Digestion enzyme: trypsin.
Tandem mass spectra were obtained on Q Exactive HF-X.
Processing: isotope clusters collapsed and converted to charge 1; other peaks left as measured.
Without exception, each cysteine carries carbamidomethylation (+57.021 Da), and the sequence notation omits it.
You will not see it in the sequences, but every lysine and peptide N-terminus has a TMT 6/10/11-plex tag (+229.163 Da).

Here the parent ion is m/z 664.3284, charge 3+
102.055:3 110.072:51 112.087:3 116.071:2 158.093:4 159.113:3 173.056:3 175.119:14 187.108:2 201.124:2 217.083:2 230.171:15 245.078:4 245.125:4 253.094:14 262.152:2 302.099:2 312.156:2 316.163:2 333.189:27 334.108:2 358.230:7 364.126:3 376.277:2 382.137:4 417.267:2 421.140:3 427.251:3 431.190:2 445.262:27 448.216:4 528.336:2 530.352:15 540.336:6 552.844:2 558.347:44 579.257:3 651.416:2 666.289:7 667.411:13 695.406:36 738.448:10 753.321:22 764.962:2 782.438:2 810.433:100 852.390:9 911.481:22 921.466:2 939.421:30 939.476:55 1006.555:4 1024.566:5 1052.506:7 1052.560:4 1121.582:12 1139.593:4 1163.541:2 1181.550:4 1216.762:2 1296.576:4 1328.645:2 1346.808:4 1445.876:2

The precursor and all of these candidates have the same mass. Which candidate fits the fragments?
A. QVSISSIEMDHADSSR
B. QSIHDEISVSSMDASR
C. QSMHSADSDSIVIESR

B
Totals of matched b and y ions: 3 for A, 20 for B and 4 for C.

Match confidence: 99%
Assigned peaks:
y1	175.119
y2	262.152
y3	333.189
y4	448.216
y5	579.257
y6	666.289
y7	753.321
y8	852.390
y9	939.421
y10	1052.506
y11	1181.550
y12	1296.576
b1	358.230
b2	445.262
b3	558.347
b4	695.406
b5	810.433
b6	939.476
b7	1052.560
b8	1139.593
y1-17	158.093
y2-17	245.125
y3-17	316.163
y4-17	431.190
y11-18	1163.541
b2-18	427.251
b3-18	540.336
b6-18	921.466
b8-18	1121.582
a2	417.267
a3	530.352
a4	667.411
a5	782.438
a6	911.481
a7	1024.566
internal SV-28	159.113
internal SV	187.108
internal SI	201.124
internal DE-28	217.083
internal DE	245.078
internal HD	253.094
internal SMD	334.108
internal HDE-18	364.126
internal HDE	382.137
internal SSMD	421.140
E immonium	102.055
H immonium	110.072
R-17 immonium	112.087
whole tag	230.171